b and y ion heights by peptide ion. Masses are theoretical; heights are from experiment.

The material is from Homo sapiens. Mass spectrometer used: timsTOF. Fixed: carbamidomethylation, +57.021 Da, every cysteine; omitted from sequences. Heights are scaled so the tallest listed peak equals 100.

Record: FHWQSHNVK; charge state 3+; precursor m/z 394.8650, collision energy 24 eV
246.181 = 28 = y2+ / 285.135 = 54 = b2+
360.224 = 67 = y3+ / 449.730 = 97 = y7++
469.207 = 77 = b7++ / 497.283 = 64 = y4+
518.260 = 100 = y8++ / 584.315 = 37 = y5+
686.305 = 54 = b5+ / 712.374 = 47 = y6+
823.363 = 32 = b6+ / 898.453 = 93 = y7+

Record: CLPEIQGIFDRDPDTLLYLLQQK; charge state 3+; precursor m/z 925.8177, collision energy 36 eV
274.122 = 40 = b2+ / 371.175 = 50 = b3+
613.301 = 31 = b5+ / 741.360 = 32 = b6+
792.461 = 22 = y6+ / 801.946 = 66 = y13++
879.412 = 51 = b15++ / 932.994 = 28 = y15++
992.496 = 18 = b17++ / 1018.047 = 30 = y17++
1058.534 = 15 = b9+ / 1082.076 = 47 = y18++
1138.618 = 45 = y19++ / 1187.112 = 44 = b20++
1251.666 = 100 = y21++ / 1308.208 = 39 = y22++
1331.757 = 19 = y11+

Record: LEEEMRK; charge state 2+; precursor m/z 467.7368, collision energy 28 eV
243.134 = 14 = b2+ / 372.177 = 9 = b3+
434.254 = 12 = y3+ / 501.219 = 3 = b4+
563.297 = 5 = y4+ / 692.340 = 100 = y5+
788.361 = 3 = b6+ / 821.382 = 33 = y6+

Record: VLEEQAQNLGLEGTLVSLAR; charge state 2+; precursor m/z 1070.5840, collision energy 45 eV
246.156 = 45 = y2+ / 342.202 = 36 = b3+
359.240 = 46 = y3+ / 446.272 = 48 = y4+
471.245 = 61 = b4+ / 545.341 = 68 = y5+
599.304 = 19 = b5+ / 658.425 = 22 = y6+
670.341 = 100 = b6+ / 798.399 = 68 = b7+
816.494 = 29 = y8+ / 912.442 = 45 = b8+
945.536 = 29 = y9+ / 1025.526 = 77 = b9+
1058.620 = 68 = y10+ / 1115.642 = 58 = y11+
1195.632 = 48 = b11+ / 1228.726 = 61 = y12+
1324.674 = 45 = b12+ / 1342.769 = 18 = y13+
1482.743 = 39 = b14+ / 1541.865 = 37 = y15+

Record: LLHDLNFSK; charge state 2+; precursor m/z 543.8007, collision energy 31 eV
234.145 = 71 = y2+ / 364.234 = 59 = b3+
381.213 = 59 = y3+ / 479.261 = 55 = b4+
495.256 = 37 = y4+ / 592.345 = 66 = b5+
608.340 = 85 = y5+ / 706.388 = 100 = b6+
723.367 = 91 = y6+ / 853.457 = 58 = b7+
860.426 = 72 = y7+ / 940.489 = 29 = b8+
973.510 = 88 = y8+

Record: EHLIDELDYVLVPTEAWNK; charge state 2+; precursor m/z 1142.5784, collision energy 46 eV
380.193 = 49 = b3+ / 493.277 = 92 = b4+
518.272 = 57 = y4+ / 608.304 = 89 = b5+
737.346 = 38 = b6+ / 748.362 = 30 = y6+
845.415 = 97 = y7+ / 850.430 = 65 = b7+
944.484 = 95 = y8+ / 965.457 = 47 = b8+
1057.568 = 74 = y9+ / 1128.521 = 89 = b9+
1156.636 = 60 = y10+ / 1439.742 = 28 = b12+
1547.810 = 62 = y13+ / 1676.853 = 100 = y14+